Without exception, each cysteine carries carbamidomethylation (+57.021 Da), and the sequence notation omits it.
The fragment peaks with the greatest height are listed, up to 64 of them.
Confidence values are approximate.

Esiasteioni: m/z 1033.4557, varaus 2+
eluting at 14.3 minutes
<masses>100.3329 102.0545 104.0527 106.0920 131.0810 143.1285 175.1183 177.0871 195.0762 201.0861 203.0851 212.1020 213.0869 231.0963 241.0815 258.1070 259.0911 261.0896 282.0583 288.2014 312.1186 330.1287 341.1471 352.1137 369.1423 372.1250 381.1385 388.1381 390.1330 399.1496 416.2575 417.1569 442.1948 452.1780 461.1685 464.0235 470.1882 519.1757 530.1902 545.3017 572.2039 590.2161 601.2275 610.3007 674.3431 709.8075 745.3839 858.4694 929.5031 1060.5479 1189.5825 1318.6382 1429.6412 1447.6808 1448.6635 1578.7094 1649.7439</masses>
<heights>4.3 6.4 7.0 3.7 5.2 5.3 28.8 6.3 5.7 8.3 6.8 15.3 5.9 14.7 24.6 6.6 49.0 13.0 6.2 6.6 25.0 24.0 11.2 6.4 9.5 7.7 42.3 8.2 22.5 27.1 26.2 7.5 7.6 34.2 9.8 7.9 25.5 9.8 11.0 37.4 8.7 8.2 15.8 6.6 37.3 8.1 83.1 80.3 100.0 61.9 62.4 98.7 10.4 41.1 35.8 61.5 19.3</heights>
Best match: EEASAMEEEMALAEEQLR
Conf.: very strong
Formula: C83H136N22O35S2 | Precursor error: -0.6 ppm | Cleavages seen: 16 of 17
Marked peaks:
  102.05 a1
  104.05 immonium M
  175.12 y1
  201.09 int EA
  203.09 int AM
  231.10 a2
  241.08 b2-18
  258.11 int EQ
  259.09 b2
  261.09 int ME
  288.20 y2
  312.12 b3-18
  330.13 b3
  390.13 int MEE
  399.15 b4-18
  416.26 y3
  417.16 b4
  461.17 int AMEE
  470.19 b5-18
  519.18 int MEEE
  545.30 y4
  601.23 b6-18
  674.34 y5
  745.38 y6
  858.47 y7
  929.50 y8
  1060.55 y9
  1189.58 y10
  1318.64 y11
  1429.64 y12-18
  1447.68 y12
  1578.71 y13
  1649.74 y14

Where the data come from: Digestion enzyme: trypsin. The instrument in this experiment was Orbitrap Fusion Lumos.